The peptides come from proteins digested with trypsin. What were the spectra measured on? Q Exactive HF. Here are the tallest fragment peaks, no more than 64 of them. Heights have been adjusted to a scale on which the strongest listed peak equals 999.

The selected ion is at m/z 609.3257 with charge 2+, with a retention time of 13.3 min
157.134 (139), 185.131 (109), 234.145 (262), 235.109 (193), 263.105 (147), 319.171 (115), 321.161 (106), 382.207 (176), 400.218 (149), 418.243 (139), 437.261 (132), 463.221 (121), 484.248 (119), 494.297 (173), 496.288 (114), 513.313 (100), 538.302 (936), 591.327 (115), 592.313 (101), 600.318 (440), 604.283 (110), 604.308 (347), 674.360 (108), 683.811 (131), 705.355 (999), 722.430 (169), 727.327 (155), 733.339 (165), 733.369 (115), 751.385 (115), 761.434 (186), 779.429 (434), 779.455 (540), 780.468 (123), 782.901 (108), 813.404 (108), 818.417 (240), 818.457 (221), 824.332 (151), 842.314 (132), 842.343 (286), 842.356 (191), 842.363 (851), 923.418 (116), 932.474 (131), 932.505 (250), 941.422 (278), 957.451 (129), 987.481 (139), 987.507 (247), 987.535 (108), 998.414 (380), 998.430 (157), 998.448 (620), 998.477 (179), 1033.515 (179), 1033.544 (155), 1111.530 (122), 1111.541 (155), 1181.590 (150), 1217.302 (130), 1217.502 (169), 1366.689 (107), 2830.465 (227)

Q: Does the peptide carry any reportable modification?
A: No modification to report.

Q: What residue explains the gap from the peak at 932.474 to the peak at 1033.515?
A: The difference is 101.041, which corresponds to threonine (T), residue mass 101.048.

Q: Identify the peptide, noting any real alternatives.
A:
1. ALTNLTGEVSGR [0.99]

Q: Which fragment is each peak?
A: 157.134 (a2); 185.131 (b2); 319.171 (y3); 382.207 (b4-18); 400.218 (b4); 418.243 (y4); 513.313 (b5); 600.318 (precursor-18^2); 604.308 (y6); 705.355 (y7); 932.474 (y9); 1033.515 (y10)

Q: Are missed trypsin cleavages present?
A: No missed sites.

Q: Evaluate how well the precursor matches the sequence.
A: That is an error of -3.5 ppm, since the calculated m/z is 609.3279.

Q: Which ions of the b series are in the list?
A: b2, b4 and b5.

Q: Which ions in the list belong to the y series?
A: y3, y4, y6, y7, y9 and y10.